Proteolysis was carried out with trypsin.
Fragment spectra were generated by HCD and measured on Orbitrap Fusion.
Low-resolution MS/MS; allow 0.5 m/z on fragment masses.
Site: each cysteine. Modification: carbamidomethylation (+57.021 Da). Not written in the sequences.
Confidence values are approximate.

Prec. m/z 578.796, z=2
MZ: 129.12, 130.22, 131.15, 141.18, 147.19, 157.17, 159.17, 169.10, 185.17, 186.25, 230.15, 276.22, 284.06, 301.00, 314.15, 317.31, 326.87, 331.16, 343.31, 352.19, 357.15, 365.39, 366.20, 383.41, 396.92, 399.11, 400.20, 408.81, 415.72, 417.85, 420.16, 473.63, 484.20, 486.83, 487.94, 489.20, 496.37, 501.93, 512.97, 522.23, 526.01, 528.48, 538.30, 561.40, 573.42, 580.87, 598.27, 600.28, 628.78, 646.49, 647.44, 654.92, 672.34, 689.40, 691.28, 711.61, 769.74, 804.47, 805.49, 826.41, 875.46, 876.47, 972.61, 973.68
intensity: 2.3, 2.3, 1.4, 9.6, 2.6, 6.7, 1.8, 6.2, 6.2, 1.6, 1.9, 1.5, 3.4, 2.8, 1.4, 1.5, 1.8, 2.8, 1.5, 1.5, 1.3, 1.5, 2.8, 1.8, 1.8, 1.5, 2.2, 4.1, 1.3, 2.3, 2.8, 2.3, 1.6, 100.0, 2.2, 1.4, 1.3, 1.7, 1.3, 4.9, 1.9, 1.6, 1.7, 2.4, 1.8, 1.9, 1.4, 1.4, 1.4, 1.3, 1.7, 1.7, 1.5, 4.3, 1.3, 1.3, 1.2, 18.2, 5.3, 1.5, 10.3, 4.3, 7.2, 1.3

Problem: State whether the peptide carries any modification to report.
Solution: No, none.

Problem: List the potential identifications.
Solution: LAPADAENVEK, probability 99%

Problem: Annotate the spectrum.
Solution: 129.12 is y(1)-H2O+ | 130.22 is y(1)-NH3+ | 147.19 is y(1)+ | 157.17 is a(2)+ | 185.17 is b(2)+ | 486.83 is y(9)++ | 689.40 is y(6)+ | 804.47 is y(7)+ | 805.49 is y(7)+ isotope | 875.46 is y(8)+ | 876.47 is y(8)+ isotope | 972.61 is y(9)+ | 973.68 is y(9)+ isotope

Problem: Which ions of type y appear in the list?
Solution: y1, y6, y7, y8 and y9.

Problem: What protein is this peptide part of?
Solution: Phytoene desaturase (crtI, A0AAX3WDA2), residues 130 to 140; it is shared, with other genes numbering 2.

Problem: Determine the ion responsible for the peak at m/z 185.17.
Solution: Ion: b(2)+. m/z: 185.17. Corresponds to the first 2 residues (LA), charge 1+.